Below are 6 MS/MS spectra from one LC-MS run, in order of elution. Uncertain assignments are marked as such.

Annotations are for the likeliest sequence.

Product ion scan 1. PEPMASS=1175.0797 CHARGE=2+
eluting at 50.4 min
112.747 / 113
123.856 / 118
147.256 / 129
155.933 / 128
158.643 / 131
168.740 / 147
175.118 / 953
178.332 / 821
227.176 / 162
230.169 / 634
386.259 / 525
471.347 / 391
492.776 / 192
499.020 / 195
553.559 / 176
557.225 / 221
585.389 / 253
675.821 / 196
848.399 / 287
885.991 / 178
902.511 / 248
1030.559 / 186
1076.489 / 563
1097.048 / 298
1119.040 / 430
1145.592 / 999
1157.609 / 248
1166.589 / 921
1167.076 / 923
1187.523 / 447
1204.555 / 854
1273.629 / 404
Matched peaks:
- 175.118: y1 +R
- 848.399: y7
- 1076.489: y9 +PM
- 1204.555: y10 +Q
- 471.347: b2 +LK[+229.1629]
- 585.389: b3 +N
- 902.511: b6 +TSE
- 1030.559: b7 +Q
- 1145.592: b8 +D
- 1187.523: y10-NH3
- 230.169: cleaved tag
Best match: LK[+229.1629]NTSEQDQPMGGWEMIR, high
Formula: C97[13C]4H162N27[15N]O32S2
Bond coverage: 8 of 17
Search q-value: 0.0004
Order not shown by the fragments: L1-K2, T4-E6, P10-M11, G12-I17

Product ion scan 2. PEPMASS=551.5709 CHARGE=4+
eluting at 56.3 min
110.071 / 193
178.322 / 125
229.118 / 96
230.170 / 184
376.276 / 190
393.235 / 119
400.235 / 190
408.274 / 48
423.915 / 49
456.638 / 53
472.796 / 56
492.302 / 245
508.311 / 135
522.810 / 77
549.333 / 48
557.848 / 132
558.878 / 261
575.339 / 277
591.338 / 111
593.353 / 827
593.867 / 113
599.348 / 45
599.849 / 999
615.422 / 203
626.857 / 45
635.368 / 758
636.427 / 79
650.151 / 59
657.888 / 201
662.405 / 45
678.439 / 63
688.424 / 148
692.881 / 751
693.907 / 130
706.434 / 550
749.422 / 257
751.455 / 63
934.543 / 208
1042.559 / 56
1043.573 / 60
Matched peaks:
- 376.276: y1 +K[+229.1629]
- 636.427: y3 +FI
- 751.455: y4 +D
- 522.810: y6++ +HR
- 599.849: y8++ +PG
- 400.235: y8+++
- 635.368: y9++ +A
- 423.915: y9+++
- 692.881: y10++ +D
- 749.422: y11++ +I
- 393.235: b1 +[+229.1629]-Y
- 492.302: b2 +V
- 593.353: b3 +T
- 706.434: b4 +I
- 934.543: b6 +ID
- 591.338: y8-NH3++
- 626.857: y9-NH3++
- 575.339: b3-H2O
- 688.424: b4-H2O
- 678.439: a4
- 229.118: int. ID
- 110.071: Imm-H
- 230.170: cleaved tag
Best match: [+229.1629]-YVTIIDAPGHRDFIK[+229.1629], very high
Formula: C97[13C]8H165N23[15N]2O26
Bond coverage: 11 of 14
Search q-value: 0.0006
Specificity: one end was not made by the enzyme
Order not shown by the fragments: P8-G9, H10-R11, F13-I14

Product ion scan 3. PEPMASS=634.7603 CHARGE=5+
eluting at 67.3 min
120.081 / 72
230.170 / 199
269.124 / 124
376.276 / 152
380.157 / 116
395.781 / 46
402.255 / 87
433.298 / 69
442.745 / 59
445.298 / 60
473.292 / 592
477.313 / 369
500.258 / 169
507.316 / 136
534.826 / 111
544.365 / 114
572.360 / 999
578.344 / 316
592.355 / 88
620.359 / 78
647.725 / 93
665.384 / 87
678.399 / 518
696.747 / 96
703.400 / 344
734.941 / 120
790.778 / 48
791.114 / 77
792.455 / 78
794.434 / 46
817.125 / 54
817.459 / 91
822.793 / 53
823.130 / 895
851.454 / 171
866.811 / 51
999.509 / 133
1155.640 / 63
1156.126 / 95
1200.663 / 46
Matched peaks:
- 376.276: y1 +K[+229.1629]
- 433.298: y2 +G
- 395.781: y3++ +K[+229.1629]
- 477.313: y4++ +Y
- 534.826: y5++ +D
- 578.344: y6++ +S
- 678.399: y8++ +SL
- 734.941: y9++ +I
- 792.455: y10++ +D
- 647.725: y11+++ +K[+229.1629]
- 696.747: y12+++ +F
- 790.778: y15+++ +D[-18.0106]GQ
- 823.130: y16+++ +P
- 866.811: y17+++ +M
- 402.255: b2 +[+229.1629]-AT
- 473.292: b3 +A
- 572.360: b4 +V
- 703.400: b5 +M
- 851.454: b12++
- 445.298: a3
- 544.365: a4
- 380.157: int. PD[-18.0106]GQ
- 620.359: int. FK[+229.1629]D
- 120.081: Imm-F
- 230.170: cleaved tag
- 791.114: y15+++ isotope
Best match: [+229.1629]-ATAVMPD[-18.0106]GQFK[+229.1629]DISLSDYK[+229.1629]GK[+229.1629], moderate; alternatively [+229.1629]-ATAVMPDGQFK[+229.1629]D[-18.0106]ISLSDYK[+229.1629]GK[+229.1629], very low
These differ only in where the modification sits.

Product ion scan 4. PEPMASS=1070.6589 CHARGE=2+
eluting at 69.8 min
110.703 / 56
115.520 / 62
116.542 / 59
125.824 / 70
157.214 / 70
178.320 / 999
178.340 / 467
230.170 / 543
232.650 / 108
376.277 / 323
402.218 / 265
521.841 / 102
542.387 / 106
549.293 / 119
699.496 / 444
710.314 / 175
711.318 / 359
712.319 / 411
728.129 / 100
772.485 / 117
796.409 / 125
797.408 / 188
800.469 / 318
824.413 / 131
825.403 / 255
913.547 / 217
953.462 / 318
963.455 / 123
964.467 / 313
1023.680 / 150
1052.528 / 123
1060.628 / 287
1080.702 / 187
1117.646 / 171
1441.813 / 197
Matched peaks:
- 376.277: y1 +K[+229.1629]
- 699.496: y4 +PIL
- 1023.680: y7 +PVQ
- 1080.702: y8 +G
- 542.387: b3 +IAK[+229.1629]
- 800.469: b5 +EE
- 913.547: b6 +I
- 1060.628: b7 +F
- 1117.646: b8 +G
- 1441.813: b11 +PVQ
- 230.170: cleaved tag
Best match: IAK[+229.1629]EEIFGPVQPILK[+229.1629], very high
Formula: C96[13C]8H172N20[15N]2O25
Bond coverage: 7 of 14
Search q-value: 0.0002
Order not shown by the fragments: I1-K3, P9-Q11, P12-L14

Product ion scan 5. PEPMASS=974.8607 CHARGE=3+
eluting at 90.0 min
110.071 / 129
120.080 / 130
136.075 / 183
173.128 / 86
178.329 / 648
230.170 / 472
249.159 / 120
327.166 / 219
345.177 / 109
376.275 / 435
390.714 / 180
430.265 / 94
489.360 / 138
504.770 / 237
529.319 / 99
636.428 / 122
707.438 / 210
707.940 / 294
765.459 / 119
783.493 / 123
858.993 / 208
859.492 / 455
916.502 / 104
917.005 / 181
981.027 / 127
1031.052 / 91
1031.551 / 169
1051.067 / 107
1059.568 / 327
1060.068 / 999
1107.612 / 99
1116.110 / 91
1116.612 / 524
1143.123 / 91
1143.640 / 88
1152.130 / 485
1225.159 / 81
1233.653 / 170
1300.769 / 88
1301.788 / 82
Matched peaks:
- 376.275: y1 +K[+229.1629]
- 489.360: y2 +L
- 636.428: y3 +F
- 783.493: y4 +F
- 707.438: y7++ +IC[+57.0215]K[+229.1629]
- 858.993: y10++ +STD
- 916.502: y11++ +D
- 1031.052: y13++ +TQ
- 1059.568: y14++ +G
- 1116.110: y15++ +L
- 345.177: b4
- 1143.123: y16-NH3++
- 327.166: b4-H2O
- 120.080: Imm-F
- 136.075: Imm-Y
- 230.170: cleaved tag
- 707.940: y7++ isotope
- 917.005: y11++ isotope
- 1031.551: y13++ isotope
Best match: IGSSLYALGTQDSTDIC[+57.0215]K[+229.1629]FFLK[+229.1629], very high
Formula: C127[13C]8H214N28[15N]2O39S
Bond coverage: 11 of 21
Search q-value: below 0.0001
Order not shown by the fragments: I1-S4, L5-A7, T10-Q11, S13-D15, I16-K18

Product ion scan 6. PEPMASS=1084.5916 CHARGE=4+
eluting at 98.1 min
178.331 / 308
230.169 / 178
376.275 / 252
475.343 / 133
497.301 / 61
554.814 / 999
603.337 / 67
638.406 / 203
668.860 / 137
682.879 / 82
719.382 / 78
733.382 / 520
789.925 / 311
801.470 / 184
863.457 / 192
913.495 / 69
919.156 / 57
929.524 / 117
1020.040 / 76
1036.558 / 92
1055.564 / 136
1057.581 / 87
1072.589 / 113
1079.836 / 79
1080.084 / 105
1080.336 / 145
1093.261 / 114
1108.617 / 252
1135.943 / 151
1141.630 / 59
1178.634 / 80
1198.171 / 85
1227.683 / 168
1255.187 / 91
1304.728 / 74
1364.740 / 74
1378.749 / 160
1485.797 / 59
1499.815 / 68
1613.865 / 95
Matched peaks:
- 376.275: y1 +K[+229.1629]
- 475.343: y2 +V
- 638.406: y3 +Y
- 801.470: y4 +Y
- 929.524: y5 +Q
- 1057.581: y6 +Q
- 1227.683: y8 +GL
- 1364.740: y9 +H
- 682.879: y9++
- 1255.187: y17++
- 1304.728: y18++ +V
- 497.301: b4++
- 1108.617: b5 +D
- 554.814: b5++
- 603.337: b6++ +P
- 668.860: b7++ +M
- 733.382: b8++ +E
- 789.925: b9++ +I
- 863.457: b10++ +F
- 919.156: b17+++
- 1079.836: prec-NH3++++
- 230.169: cleaved tag
- 1080.084: prec-NH3++++ isotope
- 1080.336: prec-NH3++++ 2nd isotope
Best match: [+229.1629]-K[+229.1629]FMQDPMEIFVDDETK[+229.1629]LTLHGLQQYYVK[+229.1629] picked at isotope +2, very high
Formula: C188[13C]16H318N40[15N]4O54S2
Bond coverage: 17 of 27
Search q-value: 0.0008
Order not shown by the fragments: K1-Q4, D12-L17, T18-L19, G21-L22

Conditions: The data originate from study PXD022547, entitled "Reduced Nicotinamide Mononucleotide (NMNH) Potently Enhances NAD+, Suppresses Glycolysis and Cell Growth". Sample organism: Homo sapiens. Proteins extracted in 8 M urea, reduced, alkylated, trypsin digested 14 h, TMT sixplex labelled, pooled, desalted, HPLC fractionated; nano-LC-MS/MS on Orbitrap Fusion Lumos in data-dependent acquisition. Protein cleavage by trypsin. Run on Orbitrap Fusion Lumos, fragmented with HCD.